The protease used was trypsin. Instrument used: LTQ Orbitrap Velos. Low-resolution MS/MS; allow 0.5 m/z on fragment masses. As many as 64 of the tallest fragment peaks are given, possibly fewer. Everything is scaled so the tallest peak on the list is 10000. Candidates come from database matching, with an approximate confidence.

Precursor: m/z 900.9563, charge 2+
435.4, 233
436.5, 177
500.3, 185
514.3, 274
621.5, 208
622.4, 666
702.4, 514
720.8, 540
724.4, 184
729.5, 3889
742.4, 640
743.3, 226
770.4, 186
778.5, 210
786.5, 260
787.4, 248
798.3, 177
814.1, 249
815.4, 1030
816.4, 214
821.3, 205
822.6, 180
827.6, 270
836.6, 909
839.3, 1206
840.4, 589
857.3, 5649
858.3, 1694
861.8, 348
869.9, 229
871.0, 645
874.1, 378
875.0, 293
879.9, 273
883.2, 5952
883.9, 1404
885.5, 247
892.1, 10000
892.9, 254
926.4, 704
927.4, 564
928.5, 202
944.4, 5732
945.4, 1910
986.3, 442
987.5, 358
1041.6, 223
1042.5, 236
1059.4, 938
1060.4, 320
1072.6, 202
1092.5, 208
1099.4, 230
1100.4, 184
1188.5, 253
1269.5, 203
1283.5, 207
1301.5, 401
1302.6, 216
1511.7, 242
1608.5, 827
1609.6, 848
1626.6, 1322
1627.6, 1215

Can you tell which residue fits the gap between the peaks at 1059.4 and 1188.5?
With a residue mass of 129.0, glutamate (E) matches the gap of 129.1.

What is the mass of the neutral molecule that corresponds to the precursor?
In daltons, 1799.898, from (m/z − 1.00728) × 2.

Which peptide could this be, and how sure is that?
  EVDRLEDELGLNKDR (prob. 0.99)

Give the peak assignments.
892.1 prec-H2O++; 944.4 y8; 857.3 b7; 729.5 y12++; 945.4 y8 13C; 858.3 b7 13C; 1626.6 b14; 1627.6 b14 13C; 839.3 b7-H2O; 815.4 y7; 1059.4 y9; 836.6 y14++; 1609.6 b14-H2O 13C; 1608.5 b14-H2O; 926.4 y8-H2O; 742.4 b6; 702.4 y6; 986.3 b8; 1301.5 y11; 1060.4 y9 13C; 514.3 y4-H2O; 1188.5 y10; 1511.7 b13; 1042.5 y9-NH3; 1099.4 b9; 743.3 b6 13C; 1302.6 y11 13C; 816.4 y7 13C; 1283.5 y11-H2O; 1269.5 b11; 1100.4 b9 13C; 724.4 b6-H2O

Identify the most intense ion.
You are looking at prec-H2O++ at m/z 892.1, which corresponds to the whole peptide after loss of water.

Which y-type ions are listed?
y6, y7, y8, y9, y10, y11, y12 and y14.